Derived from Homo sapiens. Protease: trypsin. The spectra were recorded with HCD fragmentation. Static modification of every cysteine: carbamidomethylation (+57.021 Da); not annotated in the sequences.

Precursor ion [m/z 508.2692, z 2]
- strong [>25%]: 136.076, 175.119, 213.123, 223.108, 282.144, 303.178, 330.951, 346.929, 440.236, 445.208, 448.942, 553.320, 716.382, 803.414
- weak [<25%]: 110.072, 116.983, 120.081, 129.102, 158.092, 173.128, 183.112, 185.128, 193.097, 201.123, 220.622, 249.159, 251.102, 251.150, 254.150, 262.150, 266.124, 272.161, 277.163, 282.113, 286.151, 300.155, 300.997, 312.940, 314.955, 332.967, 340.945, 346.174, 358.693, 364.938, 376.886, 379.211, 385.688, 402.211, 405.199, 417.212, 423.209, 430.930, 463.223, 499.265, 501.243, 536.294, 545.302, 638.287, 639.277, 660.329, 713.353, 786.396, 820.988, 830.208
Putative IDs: {"[+42.0106]-GLSYIHQR": "99%"}
Mods: acetylation on the N-terminus
Elemental formula: C45H70N14O13
Monoisotopic mass: 1014.5247 Da
Error: -0.8 ppm
Matched intensity: 74%
Cleavages seen: 6 of 7
Protein's organism: Homo sapiens
Precursor neutral mass: 1014.524 Da
Order not shown by the fragments: G1-L2
Fragment ions:
ion	m/z
Imm-H	110.07
Imm-Y	136.08
y1-NH3	158.09
internal-LS-CO	173.13
y1	175.12
internal-LS-H2O	183.11
a2	185.13
internal-LS	201.12
b2	213.12
internal-SY-CO	223.11
internal-SY	251.10
internal-IH	251.15
internal-HQ	266.12
a3	272.16
y4++	277.16
b3-H2O	282.14
y2-NH3	286.15
b3	300.16
y2	303.18
y5++	358.69
internal-IHQ	379.21
y6++	402.21
y3-NH3	423.21
y3	440.24
b4-H2O	445.21
b4	463.22
parent-H2O++	499.27
internal-SYIH	501.24
y4-NH3	536.29
y4	553.32
y5	716.38
y6-NH3	786.40
y6	803.41